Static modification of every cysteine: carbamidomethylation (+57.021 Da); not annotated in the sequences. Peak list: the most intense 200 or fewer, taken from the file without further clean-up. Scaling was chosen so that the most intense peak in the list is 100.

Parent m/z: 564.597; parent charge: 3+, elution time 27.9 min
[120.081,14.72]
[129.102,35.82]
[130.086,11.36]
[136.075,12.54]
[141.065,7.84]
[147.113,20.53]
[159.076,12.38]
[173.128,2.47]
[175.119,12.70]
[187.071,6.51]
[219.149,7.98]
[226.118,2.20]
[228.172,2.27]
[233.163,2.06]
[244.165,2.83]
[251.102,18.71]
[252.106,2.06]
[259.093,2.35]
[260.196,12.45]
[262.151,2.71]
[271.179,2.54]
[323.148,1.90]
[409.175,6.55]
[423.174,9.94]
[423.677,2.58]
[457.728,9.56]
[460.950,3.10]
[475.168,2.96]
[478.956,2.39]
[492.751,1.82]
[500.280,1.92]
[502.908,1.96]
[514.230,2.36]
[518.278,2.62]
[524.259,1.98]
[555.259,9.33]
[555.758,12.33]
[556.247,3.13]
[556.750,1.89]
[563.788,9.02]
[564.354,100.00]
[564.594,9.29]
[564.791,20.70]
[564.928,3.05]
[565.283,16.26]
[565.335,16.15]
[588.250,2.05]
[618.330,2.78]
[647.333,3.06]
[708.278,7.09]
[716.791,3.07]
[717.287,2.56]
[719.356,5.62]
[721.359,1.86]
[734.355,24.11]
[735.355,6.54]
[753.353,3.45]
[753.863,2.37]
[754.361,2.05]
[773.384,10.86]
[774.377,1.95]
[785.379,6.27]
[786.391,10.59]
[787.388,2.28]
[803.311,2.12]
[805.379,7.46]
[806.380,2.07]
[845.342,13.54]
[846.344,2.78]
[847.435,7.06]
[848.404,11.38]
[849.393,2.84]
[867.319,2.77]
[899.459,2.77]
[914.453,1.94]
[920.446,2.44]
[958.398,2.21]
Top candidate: GEDKYDHISEEEIK (confidence 99%)
PTMs: none
Intensity explained: 36%
Backbone bonds with an ion: 8 of 13
Precursor neutral mass: 1690.769 Da
Fragment matches: y(1) +K = 147.113; y(2) +I = 260.196; y(4) +EE = 518.278; y(5) +E = 647.333; y(6) +S = 734.355; y(7) +I = 847.435; y(8)++ +H = 492.751; y(12)++ = 753.353; b(2) +GE = 187.071; b(6) = 708.278; b(7) +H = 845.342; b(7)++ = 423.174; b(12)++ = 716.791; y(1)-H2O = 129.102; y(1)-NH3 = 130.086; b(9)-H2O++ = 514.230; a(2) = 159.076; parent+++ = 564.594; internal SEEE = 475.168; imm(Y) = 136.075; b(7)++ iso1 = 423.677; parent+++ iso1 = 564.928; b(12)++ iso1 = 717.287; y(6) iso1 = 735.355; b(7) iso1 = 846.344

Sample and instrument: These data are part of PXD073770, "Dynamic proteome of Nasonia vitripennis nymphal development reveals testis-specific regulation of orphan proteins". Taxonomy: Nasonia vitripennis. Protease for the digest: trypsin. The mass spectrometer was Q Exactive HF.